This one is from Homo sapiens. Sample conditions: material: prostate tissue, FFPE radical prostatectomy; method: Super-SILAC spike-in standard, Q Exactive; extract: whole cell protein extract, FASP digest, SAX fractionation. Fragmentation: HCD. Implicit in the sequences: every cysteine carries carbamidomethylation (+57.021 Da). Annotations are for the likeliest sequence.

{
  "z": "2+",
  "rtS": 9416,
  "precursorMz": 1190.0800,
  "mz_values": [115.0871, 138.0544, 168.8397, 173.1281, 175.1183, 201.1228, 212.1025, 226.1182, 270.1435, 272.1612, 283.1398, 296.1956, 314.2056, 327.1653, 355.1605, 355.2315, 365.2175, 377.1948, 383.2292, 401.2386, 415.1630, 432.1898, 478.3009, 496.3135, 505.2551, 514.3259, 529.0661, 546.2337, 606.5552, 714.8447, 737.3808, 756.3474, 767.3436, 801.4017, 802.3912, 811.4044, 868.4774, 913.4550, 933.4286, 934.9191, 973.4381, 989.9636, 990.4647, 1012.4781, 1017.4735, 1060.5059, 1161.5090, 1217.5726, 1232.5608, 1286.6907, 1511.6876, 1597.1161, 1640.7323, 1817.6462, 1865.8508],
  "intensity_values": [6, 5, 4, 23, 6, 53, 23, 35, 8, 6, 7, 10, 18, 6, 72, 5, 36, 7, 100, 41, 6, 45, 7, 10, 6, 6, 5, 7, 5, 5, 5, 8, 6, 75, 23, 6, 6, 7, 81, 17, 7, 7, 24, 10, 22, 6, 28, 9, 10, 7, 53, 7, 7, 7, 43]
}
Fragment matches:
173.1281  a2
175.1183  y1
201.1228  b2
226.1182  PQ internal
296.1956  b3-H2O
314.2056  b3
355.1605  PQE internal
377.1948  y3
383.2292  b4-H2O
401.2386  b4
496.3135  b5-H2O
505.2551  y4
514.3259  b5
756.3474  y13 2+
801.4017  y7
868.4774  b8
933.4286  y16 2+
989.9636  y17 2+
1017.4735  y9
1511.6876  y13
1640.7323  y14
1865.8508  y16
Rank 1: SLLSLPQEPYSFSEPAQQAMR
P(correct): 99%
Mods: none; Calculated monoisotopic mass: 2378.1576 Da; Mass error: -5.1 ppm; Share of listed intensity explained: 66%; From protein: Lysosomal alpha-glucosidase (GAA, P10253); Protein positions: 676-696; Neutral mass: 2378.145 Da